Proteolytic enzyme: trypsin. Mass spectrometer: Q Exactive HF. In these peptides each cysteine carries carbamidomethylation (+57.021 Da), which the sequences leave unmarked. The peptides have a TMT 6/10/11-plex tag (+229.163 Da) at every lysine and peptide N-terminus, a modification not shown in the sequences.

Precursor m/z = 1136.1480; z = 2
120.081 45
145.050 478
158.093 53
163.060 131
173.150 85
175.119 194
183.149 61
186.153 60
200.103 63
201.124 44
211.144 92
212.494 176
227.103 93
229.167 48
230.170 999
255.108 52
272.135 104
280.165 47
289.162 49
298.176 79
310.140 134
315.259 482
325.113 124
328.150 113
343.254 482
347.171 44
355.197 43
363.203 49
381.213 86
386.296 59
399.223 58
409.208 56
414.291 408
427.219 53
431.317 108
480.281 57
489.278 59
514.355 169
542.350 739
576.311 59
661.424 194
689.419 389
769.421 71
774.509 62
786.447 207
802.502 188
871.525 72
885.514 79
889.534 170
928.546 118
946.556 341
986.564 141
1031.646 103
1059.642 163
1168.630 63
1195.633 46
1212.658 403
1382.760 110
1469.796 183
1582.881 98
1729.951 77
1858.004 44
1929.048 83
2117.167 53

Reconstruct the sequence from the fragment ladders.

The precursor is at m/z 1136.1480, its charge is 2+, and its neutral mass is 2270.281 Da.

The y ions, taken from the C-terminus, build up from water plus a proton (19.018):
y1 175.119: +156.101 = R
y2 289.162: +114.043 = N
y4 489.278: +200.116 = a gap that could be L/I + S, or T + V
y5 576.311: +87.033 = S
y7 786.447: +210.136 = a gap that could be L/I + P
y8 885.514: +99.067 = V
y9 986.564: +101.050 = T
y11 1212.658: +226.094 = a gap that could be E + P
y13 1382.760: +170.102 = a gap that could be A + V, or G + L/I
y14 1469.796: +87.036 = S
y16 1729.951: +260.155 = a gap that could be F + L/I
y17 1858.004: +128.053 = Q
y18 1929.048: +71.044 = A
The whole peptide (MH+) lies 342.24 above the last y ion, matching L/I with the terminal +229.16

From the N-terminus, the b series, with one proton (1.007) as its origin:
b1 343.254: +342.247 = L/I with the terminal +229.16
b2 414.291: +71.037 = A
b3 542.350: +128.059 = Q
b4 689.419: +147.069 = F
b5 802.502: +113.083 = L/I
b6 889.534: +87.032 = S
b7 946.556: +57.022 = G
b8 1059.642: +113.086 = L/I

From these steps alone: LAQFLSGL(226.094 Da)TV(210.136 Da)S(200.116 Da)NR. Read L as L or I.

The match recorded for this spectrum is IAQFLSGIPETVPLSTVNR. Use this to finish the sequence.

PE weighs 226.095, for the gap of 226.094.
PL weighs 210.137, for the gap of 210.136.
TV weighs 200.116, for the gap of 200.116.
Calculated mass 2270.284 Da; observed 2270.281 Da.

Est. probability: 99%
Fragment matches:
175.119 y1
289.162 y2
489.278 y4
576.311 y5
786.447 y7
885.514 y8
986.564 y9
1212.658 y11
1382.760 y13
1469.796 y14
1729.951 y16
1858.004 y17
1929.048 y18
343.254 b1
414.291 b2
542.350 b3
689.419 b4
802.502 b5
889.534 b6
946.556 b7
1059.642 b8
158.093 y1-NH3
272.135 y2-NH3
769.421 y7-NH3
1195.633 y11-NH3
871.525 b6-H2O
928.546 b7-H2O
315.259 a1
386.296 a2
514.355 a3
661.424 a4
774.509 a5
1031.646 a8
183.149 internal IP-CO
200.103 internal AQ
201.124 internal LS
211.144 internal IP
227.103 internal PE
280.165 internal TVP-H2O
298.176 internal TVP
310.140 internal PET-H2O
328.150 internal PET
347.171 internal AQF
355.197 internal SGIP
399.223 internal PLST
427.219 internal PETV
120.081 imm. F
230.170 whole tag